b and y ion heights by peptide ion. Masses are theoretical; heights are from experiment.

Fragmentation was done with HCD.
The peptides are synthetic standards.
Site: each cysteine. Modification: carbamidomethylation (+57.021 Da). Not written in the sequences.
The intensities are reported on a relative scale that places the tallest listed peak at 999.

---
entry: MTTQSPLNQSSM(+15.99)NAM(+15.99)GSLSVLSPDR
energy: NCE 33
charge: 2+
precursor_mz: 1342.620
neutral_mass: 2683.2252
data:
  1683.768: 164  # y(16)
  1596.736: 76  # y(15)
  1248.625: 193  # y(12)
  1177.588: 194  # y(11)
  1030.553: 417  # y(10)
  1001.472: 81  # b(9)
  973.531: 118  # y(9)
  886.499: 198  # y(8)
  773.415: 425  # y(7)
  686.383: 230  # y(6)
  587.315: 527  # y(5)
  549.234: 118  # b(5)
  474.231: 999  # y(4)
  387.199: 751  # y(3)
  233.095: 112  # b(2)
  175.119: 427  # y(1)

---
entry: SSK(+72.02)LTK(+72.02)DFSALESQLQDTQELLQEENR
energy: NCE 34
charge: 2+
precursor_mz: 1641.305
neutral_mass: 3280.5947
data:
  1259.623: 473  # y(10)
  1030.516: 448  # y(8)
  788.390: 999  # y(6)
  675.306: 762  # y(5)
  547.247: 562  # y(4)
  289.162: 631  # y(2)
  175.119: 576  # y(1)

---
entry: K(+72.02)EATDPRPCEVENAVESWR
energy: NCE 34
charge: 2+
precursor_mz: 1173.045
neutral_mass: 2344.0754
data:
  1089.532: 203  # y(9)
  990.464: 194  # y(8)
  884.912: 949  # b(15)^2+
  870.432: 108  # b(7)
  864.910: 80  # y(14)^2+
  861.421: 314  # y(7)
  747.378: 127  # y(6)
  676.341: 100  # y(5)
  617.278: 195  # b(5)
  577.273: 74  # y(4)
  502.251: 63  # b(4)
  448.230: 999  # y(3)
  401.203: 135  # b(3)
  361.198: 97  # y(2)
  330.166: 222  # b(2)
  175.119: 725  # y(1)

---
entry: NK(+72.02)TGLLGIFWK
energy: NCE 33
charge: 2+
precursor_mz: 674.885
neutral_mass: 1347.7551
data:
  1034.603: 870  # y(9)
  1016.578: 65  # b(9)
  933.556: 470  # y(8)
  876.534: 116  # y(7)
  763.450: 324  # y(6)
  756.425: 30  # b(7)
  650.366: 365  # y(5)
  593.345: 96  # y(4)
  586.320: 25  # b(5)
  480.261: 563  # y(3)
  473.235: 34  # b(4)
  416.214: 138  # b(3)
  333.192: 401  # y(2)
  315.166: 999  # b(2)
  147.113: 199  # y(1)

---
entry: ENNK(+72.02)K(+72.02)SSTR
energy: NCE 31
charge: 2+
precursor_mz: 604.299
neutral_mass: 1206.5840
data:
  964.506: 260  # y(7)
  850.463: 231  # y(6)
  650.347: 568  # y(5)
  558.252: 126  # b(4)
  539.778: 86  # y(8)^2+
  517.243: 34  # b(8)^2+
  482.757: 122  # y(7)^2+
  450.231: 999  # y(4)
  425.735: 98  # y(6)^2+
  363.199: 316  # y(3)
  358.136: 141  # b(3)
  276.167: 146  # y(2)
  244.093: 77  # b(2)
  175.119: 498  # y(1)

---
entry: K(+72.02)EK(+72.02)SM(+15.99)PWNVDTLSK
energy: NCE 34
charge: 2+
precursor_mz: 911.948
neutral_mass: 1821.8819
data:
  1493.730: 58  # y(12)
  1293.614: 140  # y(11)
  1206.582: 90  # y(10)
  1059.547: 999  # y(9)
  1047.482: 39  # b(7)
  962.494: 105  # y(8)
  776.415: 272  # y(7)
  764.349: 73  # b(5)
  662.372: 132  # y(6)
  617.314: 82  # b(4)
  563.304: 306  # y(5)
  530.282: 640  # b(3)
  530.277: 640  # y(9)^2+
  448.277: 246  # y(4)
  347.229: 150  # y(3)
  330.166: 533  # b(2)
  234.145: 342  # y(2)
  147.113: 151  # y(1)

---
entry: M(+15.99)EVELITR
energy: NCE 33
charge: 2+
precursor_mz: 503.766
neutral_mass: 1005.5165
data:
  859.488: 284  # y(7)
  730.446: 830  # y(6)
  631.377: 999  # y(5)
  505.196: 47  # b(4)
  502.335: 445  # y(4)
  389.251: 423  # y(3)
  376.154: 250  # b(3)
  277.085: 343  # b(2)
  276.167: 267  # y(2)
  175.119: 820  # y(1)

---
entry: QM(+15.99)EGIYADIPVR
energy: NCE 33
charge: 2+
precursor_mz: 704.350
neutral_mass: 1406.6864
data:
  1132.600: 511  # y(10)
  1003.557: 427  # y(9)
  946.536: 117  # y(8)
  833.452: 999  # y(7)
  670.388: 391  # y(6)
  599.351: 156  # y(5)
  484.324: 926  # y(4)
  371.240: 812  # y(3)
  276.101: 75  # b(2)
  274.187: 396  # y(2)
  175.119: 886  # y(1)

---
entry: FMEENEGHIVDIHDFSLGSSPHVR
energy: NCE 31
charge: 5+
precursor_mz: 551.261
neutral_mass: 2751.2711
data:
  1201.596: 45  # y(11)
  1087.451: 35  # b(9)
  987.003: 27  # y(18)^2+
  939.501: 62  # y(9)
  889.963: 7  # y(16)^2+
  852.469: 30  # y(8)
  833.421: 47  # y(15)^2+
  783.887: 61  # y(14)^2+
  782.380: 199  # y(21)^3+
  781.351: 76  # b(21)^3+
  739.385: 497  # y(7)
  726.373: 241  # y(13)^2+
  701.352: 142  # y(19)^3+
  682.363: 133  # y(6)
  671.972: 15  # b(17)^3+
  669.831: 73  # y(12)^2+
  658.338: 49  # y(18)^3+
  651.277: 17  # b(11)^2+
  639.331: 40  # y(17)^3+
  595.331: 95  # y(5)
  593.644: 26  # y(16)^3+
  543.788: 693  # y(10)^2+
  517.901: 38  # b(13)^3+
  508.299: 658  # y(4)
  484.585: 252  # y(13)^3+
  470.254: 175  # y(9)^2+
  446.890: 245  # y(12)^3+
  411.246: 249  # y(3)
  401.204: 69  # y(11)^3+
  370.196: 232  # y(7)^2+
  341.685: 74  # y(6)^2+
  298.169: 132  # y(5)^2+
  279.116: 240  # b(2)
  274.187: 138  # y(2)
  254.653: 343  # y(4)^2+
  206.127: 7  # y(3)^2+
  199.115: 6  # y(5)^3+
  175.119: 999  # y(1)